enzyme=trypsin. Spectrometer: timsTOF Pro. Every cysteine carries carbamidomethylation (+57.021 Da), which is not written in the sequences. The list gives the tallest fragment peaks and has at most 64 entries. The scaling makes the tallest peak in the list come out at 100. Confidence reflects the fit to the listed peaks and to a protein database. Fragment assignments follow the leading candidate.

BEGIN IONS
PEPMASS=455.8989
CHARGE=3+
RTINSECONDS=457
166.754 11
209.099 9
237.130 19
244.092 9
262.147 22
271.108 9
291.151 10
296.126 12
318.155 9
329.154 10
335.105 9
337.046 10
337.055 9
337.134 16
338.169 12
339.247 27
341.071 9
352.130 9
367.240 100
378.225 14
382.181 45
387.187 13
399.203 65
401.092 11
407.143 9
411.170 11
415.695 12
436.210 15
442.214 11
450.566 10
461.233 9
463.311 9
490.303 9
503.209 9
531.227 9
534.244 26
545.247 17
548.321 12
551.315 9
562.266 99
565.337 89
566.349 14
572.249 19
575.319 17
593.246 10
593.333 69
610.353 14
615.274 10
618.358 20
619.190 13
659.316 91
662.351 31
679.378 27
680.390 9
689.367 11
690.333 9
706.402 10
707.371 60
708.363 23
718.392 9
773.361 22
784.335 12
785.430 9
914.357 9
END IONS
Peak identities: 237.130 is b2-NH3; 244.092 is internal-EN; 262.147 is y2; 339.247 is a3; 367.240 is b3; 382.181 is y3-NH3; 387.187 is y6^2+; 399.203 is y3; 562.266 is y4; 565.337 is a5; 575.319 is b5-H2O; 593.333 is b5; 659.316 is y5; 679.378 is a6; 689.367 is b6-H2O; 707.371 is b6; 773.361 is y6
Candidate: RPLPENPYHSR
Match confidence: very strong
PTMs: none
Chemical formula: C60H92N20O17
Calculated monoisotopic mass: 1364.6949 Da
Mass error: -14.7 ppm
Share of listed intensity explained: 58%
Bond coverage: 6 of 10
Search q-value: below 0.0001
Observed mass: 1364.675 Da
Order not shown by the fragments: R1-L3, P4-E5, S10-R11